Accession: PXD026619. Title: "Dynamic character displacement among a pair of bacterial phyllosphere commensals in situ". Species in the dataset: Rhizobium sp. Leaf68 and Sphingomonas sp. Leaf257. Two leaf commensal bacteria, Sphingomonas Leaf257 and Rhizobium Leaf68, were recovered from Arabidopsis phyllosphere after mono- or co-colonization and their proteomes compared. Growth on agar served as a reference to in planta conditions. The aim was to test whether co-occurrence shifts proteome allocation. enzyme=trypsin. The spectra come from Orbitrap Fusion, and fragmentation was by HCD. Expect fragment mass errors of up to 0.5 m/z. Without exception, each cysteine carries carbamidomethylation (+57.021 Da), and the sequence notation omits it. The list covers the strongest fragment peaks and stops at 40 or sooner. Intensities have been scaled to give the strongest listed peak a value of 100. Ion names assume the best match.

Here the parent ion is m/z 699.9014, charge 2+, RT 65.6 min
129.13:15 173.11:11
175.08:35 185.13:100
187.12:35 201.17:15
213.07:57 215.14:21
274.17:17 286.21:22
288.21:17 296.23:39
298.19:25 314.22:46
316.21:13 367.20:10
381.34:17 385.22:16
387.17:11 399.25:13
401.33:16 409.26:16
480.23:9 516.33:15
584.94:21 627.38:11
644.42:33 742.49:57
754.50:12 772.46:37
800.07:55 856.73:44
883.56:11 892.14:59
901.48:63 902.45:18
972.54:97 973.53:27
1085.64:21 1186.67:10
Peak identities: 175.08: y1 +R, 288.21: y2 +L, 401.33: y3 +I, 516.33: y4 +D, 644.42: y5 +Q, 772.46: y6 +Q, 901.48: y7 +E, 972.54: y8 +A, 1085.64: y9 +L, 1186.67: y10 +T, 213.07: b2 +IV, 314.22: b3 +T, 627.38: b6 +LAE, 883.56: b8 +QQ, 754.50: y6-H2O, 584.94: y10-H2O 2+, 296.23: b3-H2O, 409.26: b4-H2O, 480.23: b5-H2O, 185.13: a2, 286.21: a3, 399.25: a4, 902.45: y7 iso1, 973.53: y8 iso1
Leading candidate: IVTLAEQQDILR
Conf.: 99%
Other contenders: none found
Formula: C61H107N17O20
Calculated monoisotopic mass: 1397.7878 Da
Precursor error: +0.3 ppm
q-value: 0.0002
Order not shown by the fragments: I1-V2